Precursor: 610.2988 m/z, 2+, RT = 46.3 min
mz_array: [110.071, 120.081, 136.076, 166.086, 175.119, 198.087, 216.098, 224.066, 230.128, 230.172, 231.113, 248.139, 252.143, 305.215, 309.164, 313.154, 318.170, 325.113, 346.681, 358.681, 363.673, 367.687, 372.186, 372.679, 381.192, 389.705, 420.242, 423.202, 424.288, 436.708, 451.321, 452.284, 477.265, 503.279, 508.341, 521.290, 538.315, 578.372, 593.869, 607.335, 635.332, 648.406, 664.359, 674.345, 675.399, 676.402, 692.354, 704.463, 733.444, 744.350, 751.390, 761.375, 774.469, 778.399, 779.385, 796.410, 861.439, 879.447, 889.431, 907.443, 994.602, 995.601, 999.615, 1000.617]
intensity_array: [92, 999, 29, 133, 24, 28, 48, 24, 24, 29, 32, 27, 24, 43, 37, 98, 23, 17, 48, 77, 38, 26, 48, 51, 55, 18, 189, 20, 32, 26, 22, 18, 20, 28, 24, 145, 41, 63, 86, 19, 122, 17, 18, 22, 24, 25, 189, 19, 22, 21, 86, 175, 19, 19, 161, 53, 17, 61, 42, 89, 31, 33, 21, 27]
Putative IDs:
  (+304.21)-DTNGSQFF [99%]
PTMs: a TMTpro tag on the N-terminus
Chemical formula: C48[13C]7H79N11[15N]2O18
Precursor error: -0.9 ppm
Intensity explained: 66%
Bond coverage: 7 of 7
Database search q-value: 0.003
Neutral mass: 1218.583 Da
Peptide ends: one end was not made by the enzyme
Order taken from the database: none
Explained peaks: 120.081 (imm. F); 692.354 (b4); 420.242 (b1); 761.375 (b5-H2O); 779.385 (b5); 521.290 (b2); 166.086 (y1); 635.332 (b3); 313.154 (y2); 907.443 (b6); 751.390 (a5); 879.447 (a6); 216.098 (internal-TN); 305.215 (intact tag); 889.431 (b6-H2O); 503.279 (b2-H2O); 198.087 (internal-TN-H2O); 674.345 (b4-H2O); 423.202 (y3-H2O); 607.335 (a3); 664.359 (a4)

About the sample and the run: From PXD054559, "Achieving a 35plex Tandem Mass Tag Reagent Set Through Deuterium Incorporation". In terms of species, the sample is from Homo sapiens. Sample conditions: material: cells. The digesting enzyme was trypsin. Precursors were fragmented using HCD.